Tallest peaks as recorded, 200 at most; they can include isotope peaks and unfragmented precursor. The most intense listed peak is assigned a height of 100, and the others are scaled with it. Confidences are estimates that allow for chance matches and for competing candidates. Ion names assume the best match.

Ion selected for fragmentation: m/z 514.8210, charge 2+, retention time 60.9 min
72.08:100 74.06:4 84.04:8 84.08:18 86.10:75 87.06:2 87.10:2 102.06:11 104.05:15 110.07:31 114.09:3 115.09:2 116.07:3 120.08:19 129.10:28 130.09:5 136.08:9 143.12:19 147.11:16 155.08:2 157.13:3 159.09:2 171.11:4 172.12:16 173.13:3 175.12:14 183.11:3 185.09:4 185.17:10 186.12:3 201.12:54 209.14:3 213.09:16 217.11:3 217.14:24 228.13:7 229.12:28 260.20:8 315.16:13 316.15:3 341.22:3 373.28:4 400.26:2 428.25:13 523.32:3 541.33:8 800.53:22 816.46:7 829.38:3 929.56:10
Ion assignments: 147.11 y1 +K | 260.20 y2 +I | 373.28 y3 +I | 800.53 y7 | 929.56 y8 +E | 229.12 b2 +VE | 316.15 b3 +S | 129.10 y1-H2O | 130.09 y1-NH3 | 201.12 a2 | 228.13 int(LN) | 341.22 int(LNL) | 428.25 int(SLNL) | 72.08 imm. V | 84.04 imm. E-H2O | 84.08 imm. K-NH3 | 86.10 imm. L/I | 87.06 imm. N | 102.06 imm. E | 87.10 imm. L/I 13C
Ranking:
* VESLNLIIK	secure, 99%
Modified residues: none
Molecular formula: C47H85N11O14
Mass error: -0.3 ppm
Bonds covered: 6 of 8
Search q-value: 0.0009

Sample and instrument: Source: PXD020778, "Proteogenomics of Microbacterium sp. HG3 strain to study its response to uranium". Sample: Microbacterium sp. Recorded for this sample: strain: HG3. For digestion, trypsin was used. Note that the instrument was Q Exactive HF.